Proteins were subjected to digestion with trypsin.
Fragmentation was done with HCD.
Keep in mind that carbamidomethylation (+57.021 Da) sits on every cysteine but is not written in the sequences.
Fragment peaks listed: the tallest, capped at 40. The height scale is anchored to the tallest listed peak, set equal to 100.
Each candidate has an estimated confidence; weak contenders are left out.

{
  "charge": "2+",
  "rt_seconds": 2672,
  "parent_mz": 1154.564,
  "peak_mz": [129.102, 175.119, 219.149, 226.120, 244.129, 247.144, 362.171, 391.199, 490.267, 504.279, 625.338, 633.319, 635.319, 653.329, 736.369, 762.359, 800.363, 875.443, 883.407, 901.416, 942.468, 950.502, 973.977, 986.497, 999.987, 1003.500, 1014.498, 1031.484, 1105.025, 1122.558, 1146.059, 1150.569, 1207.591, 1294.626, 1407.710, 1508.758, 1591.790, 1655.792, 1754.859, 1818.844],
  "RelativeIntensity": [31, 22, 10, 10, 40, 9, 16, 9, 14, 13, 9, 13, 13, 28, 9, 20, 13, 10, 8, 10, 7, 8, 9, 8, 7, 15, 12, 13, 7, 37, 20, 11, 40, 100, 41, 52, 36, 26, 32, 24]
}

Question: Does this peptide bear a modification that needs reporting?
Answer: Yes, the peptide has oxidation on M6.

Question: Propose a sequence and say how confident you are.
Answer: {"VFDKYM(ox)TISGFQIEETIDR": "99%"}

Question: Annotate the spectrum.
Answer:
1294.63  y11
1508.76  y13
1407.71  y12
1207.59  y10
244.13  DK internal
1122.56  precursor-CH4SO(2+)
1591.79  y14-CH4SO
1754.86  y15-CH4SO
653.33  b5
1655.79  y14
1818.84  y15
175.12  y1
1146.06  precursor-NH3(2+)
762.36  y6
362.17  b3
1003.50  y8
490.27  b4
633.32  y5
504.28  y4
635.32  b5-H2O
800.36  b6
1031.48  y17(2+)
1014.50  b8
1150.57  y9
875.44  y7
219.15  a2
901.42  b7
973.98  y16(2+)
391.20  FDK internal
736.37  b6-CH4SO
625.34  a5
247.14  b2
950.50  b8-CH4SO
883.41  b7-H2O
986.50  a8
1105.03  y18(2+)

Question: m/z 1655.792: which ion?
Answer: m/z 1655.792 corresponds to y14, i.e. the last 14 residues (MTISGFQIEETIDR), charge 1+.